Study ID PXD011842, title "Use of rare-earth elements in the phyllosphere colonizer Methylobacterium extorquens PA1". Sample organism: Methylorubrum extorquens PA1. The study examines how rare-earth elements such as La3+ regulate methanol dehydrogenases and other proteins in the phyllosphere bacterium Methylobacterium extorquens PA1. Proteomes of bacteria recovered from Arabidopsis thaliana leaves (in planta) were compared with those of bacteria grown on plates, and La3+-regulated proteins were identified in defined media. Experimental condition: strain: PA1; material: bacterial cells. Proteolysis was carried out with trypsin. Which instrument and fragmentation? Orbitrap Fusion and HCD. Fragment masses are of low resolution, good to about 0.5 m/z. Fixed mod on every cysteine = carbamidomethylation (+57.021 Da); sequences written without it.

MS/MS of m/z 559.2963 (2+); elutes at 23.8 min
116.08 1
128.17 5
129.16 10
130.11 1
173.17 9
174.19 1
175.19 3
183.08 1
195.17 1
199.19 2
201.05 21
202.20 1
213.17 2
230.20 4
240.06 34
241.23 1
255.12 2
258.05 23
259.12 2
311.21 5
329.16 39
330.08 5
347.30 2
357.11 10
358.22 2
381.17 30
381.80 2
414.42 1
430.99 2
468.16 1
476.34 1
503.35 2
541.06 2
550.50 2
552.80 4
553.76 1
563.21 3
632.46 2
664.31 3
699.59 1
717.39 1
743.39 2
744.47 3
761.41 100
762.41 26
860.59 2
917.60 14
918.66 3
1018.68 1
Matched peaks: y1 (175.19), y3 (347.30), y5 (563.21), y6 (664.31), y7 (761.41), y7^2+ (381.17), y9 (917.60), b2 (201.05), b3 (258.05), b4 (357.11), y7-NH3 (744.47), b3-H2O (240.06), a2 (173.17), a3 (230.20), a4 or y3-H2O (329.16), b4 iso1 (358.22), y7 iso1 (762.41), y9 iso1 (918.66)
Top candidate: VTGVPTSEATR (near certain)
Modified residues: none
Calculated monoisotopic mass: 1116.5775 Da
Mass error: +0.5 ppm
Bonds covered: 7 of 10
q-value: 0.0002
Precursor neutral mass: 1116.578 Da
Order not fixed by the main ion series: V1-T2, S7-E8, A9-T10